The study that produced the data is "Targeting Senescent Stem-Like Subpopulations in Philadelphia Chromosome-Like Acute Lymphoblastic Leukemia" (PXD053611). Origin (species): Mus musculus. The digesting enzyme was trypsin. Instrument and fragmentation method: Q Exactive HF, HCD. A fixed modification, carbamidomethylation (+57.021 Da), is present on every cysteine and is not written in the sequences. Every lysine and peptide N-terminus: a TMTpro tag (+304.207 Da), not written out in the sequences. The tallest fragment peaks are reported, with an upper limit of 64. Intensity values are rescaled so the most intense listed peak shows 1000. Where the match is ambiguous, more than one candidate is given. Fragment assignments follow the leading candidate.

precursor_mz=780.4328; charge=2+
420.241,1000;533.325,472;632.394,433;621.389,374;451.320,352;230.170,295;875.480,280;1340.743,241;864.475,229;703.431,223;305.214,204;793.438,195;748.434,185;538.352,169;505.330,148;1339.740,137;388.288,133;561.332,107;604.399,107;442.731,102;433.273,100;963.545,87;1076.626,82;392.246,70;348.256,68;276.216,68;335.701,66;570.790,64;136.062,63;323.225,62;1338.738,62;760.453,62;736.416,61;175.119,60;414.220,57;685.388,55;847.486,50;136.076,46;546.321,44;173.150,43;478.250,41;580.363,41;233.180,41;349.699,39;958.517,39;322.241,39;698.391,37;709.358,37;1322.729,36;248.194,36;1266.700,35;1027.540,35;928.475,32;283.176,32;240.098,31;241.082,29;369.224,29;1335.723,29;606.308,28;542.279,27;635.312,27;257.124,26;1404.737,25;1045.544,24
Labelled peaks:
y1: 451.32
y2: 538.35
y3: 685.39
y6: 928.48
y7: 1027.54
b1: 420.24
b2: 533.33
b3: 632.39
b4: 703.43
b5: 760.45
b6: 875.48
y3-CH4SO: 621.39
y4-CH4SO: 736.42
y5-CH4SO: 793.44
y6-CH4SO: 864.48
y7-CH4SO: 963.55
y8-CH4SO: 1076.63
b7-CH4SO: 958.52
b8-CH4SO: 1045.54
a1: 392.25
a2: 505.33
a3: 604.40
a6: 847.49
p-CH4SO²⁺: 748.43
whole tag: 305.21
Best match: DIVAGDM[Oxidation]SK
Posterior probability: 0.99
Modified residues: oxidation on M7 | Precursor error: -0.7 ppm | Bond coverage: 8 of 8 | From protein: Lymphocyte-specific protein 1 (Lsp1, P19973) | Location: 276-284 | Species: Mus musculus | Precursor neutral mass: 1558.851 Da | Cleavage: one end was not made by the enzyme